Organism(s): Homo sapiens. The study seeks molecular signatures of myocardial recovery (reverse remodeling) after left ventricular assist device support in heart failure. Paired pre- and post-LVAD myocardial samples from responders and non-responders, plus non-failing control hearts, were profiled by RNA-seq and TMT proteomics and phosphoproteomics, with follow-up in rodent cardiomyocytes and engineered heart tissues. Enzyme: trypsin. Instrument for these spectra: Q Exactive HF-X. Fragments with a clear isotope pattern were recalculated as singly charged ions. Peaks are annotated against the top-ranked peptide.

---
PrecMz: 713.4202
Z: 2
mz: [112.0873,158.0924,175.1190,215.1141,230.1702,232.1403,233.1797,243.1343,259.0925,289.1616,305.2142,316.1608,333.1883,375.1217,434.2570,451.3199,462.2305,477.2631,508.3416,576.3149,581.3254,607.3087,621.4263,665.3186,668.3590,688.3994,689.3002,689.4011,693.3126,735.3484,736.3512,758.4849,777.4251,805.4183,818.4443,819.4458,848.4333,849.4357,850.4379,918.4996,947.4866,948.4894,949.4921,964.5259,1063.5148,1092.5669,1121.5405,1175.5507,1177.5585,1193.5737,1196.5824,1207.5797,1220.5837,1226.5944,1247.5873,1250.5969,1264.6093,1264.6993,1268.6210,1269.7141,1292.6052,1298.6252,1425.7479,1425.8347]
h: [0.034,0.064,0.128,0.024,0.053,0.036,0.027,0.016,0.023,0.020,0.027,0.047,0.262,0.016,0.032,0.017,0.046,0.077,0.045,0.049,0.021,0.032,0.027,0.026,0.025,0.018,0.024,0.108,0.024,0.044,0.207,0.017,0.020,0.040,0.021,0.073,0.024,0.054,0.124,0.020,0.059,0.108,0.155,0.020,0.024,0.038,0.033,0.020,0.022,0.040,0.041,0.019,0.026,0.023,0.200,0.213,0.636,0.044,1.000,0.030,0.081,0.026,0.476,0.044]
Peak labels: 305.2142 [cleaved tag]; 434.2570 [b1]; 451.3199 [y1]; 508.3416 [y2]; 581.3254 [b2]; 621.4263 [y3]; 668.3590 [b3]; 758.4849 [y4]; 777.4251 [a4]; 805.4183 [b4]; 918.4996 [b5]; 1425.8347 [parent]
Proposed peptide: (+304.21)-EFSHLGK(+304.21)
Confidence: strong
Modifications: a TMTpro tag on the N-terminus and a TMTpro tag on K7
Formula: C53[13C]14H106N12[15N]4O17
Explained intensity: 6%
Cleavages seen: 6 of 6
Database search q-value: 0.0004
Taxon: Homo sapiens
Precursor neutral mass: 1424.826 Da